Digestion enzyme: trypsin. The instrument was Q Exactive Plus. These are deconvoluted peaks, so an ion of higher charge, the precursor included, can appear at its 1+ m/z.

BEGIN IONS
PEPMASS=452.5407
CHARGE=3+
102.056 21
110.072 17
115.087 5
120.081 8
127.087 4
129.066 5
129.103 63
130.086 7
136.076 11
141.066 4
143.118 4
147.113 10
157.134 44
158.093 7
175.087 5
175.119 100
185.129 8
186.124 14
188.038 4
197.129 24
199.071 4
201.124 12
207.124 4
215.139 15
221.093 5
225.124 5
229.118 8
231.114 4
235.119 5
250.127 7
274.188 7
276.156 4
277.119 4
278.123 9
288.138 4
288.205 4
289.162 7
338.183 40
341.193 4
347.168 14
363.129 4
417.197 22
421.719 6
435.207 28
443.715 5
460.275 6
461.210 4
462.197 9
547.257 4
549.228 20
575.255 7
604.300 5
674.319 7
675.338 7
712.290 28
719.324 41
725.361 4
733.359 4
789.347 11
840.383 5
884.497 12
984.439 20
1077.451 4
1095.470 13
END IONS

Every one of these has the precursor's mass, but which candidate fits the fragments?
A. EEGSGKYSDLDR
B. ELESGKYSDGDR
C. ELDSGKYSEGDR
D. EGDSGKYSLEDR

Answer: B
Matches among the b and y ions: 1 for A, 7 for B, 2 for C and 1 for D.

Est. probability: 99%
Labelled peaks:
102.06,a1
136.08,imm. Y
158.09,y1-NH3
175.12,y1
215.14,a2
225.12,b2-H2O
347.17,y3
462.20,y4
549.23,y5
712.29,y6
840.38,y7
984.44,y9
1095.47,y10-H2O